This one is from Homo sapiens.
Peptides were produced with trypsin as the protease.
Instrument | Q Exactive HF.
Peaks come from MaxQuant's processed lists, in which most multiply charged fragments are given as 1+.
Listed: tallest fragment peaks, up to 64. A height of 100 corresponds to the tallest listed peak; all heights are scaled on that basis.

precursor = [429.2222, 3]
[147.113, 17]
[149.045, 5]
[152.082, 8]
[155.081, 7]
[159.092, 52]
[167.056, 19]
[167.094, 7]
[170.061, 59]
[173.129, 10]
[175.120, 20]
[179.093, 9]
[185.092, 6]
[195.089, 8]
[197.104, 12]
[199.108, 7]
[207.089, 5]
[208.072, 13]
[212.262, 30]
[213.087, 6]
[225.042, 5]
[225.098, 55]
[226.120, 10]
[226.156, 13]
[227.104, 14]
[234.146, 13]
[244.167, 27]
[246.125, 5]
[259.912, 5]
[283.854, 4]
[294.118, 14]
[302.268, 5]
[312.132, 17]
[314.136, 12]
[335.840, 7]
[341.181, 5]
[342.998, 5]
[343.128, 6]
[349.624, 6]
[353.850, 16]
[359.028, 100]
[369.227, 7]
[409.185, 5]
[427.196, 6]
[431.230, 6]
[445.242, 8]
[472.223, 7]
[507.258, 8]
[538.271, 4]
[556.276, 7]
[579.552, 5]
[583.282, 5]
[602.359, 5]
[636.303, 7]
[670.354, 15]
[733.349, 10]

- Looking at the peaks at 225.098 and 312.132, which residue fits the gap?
  A difference of 87.034 is observed; it matches serine (S), residue mass 87.032.

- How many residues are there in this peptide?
  11 residues long.

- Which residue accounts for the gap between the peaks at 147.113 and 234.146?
  A residue mass of 87.032, that of serine (S), matches the observed gap of 87.033.

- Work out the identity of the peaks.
  147.113	y1
234.146	y2
507.258	y4
636.303	y5
733.349	y6
431.230	y7^2+
225.098	b2
312.132	b3
207.089	b2-18
294.118	b3-18
197.104	a2
314.136	int PES
159.092	Imm-W

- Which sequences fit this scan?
  SHSIKPESWSK
Chance of being right: 99%

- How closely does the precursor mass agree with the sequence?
  Against the calculated m/z of 429.2227, the error is -1.1 ppm.

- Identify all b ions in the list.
  b2 and b3.

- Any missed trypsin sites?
  No.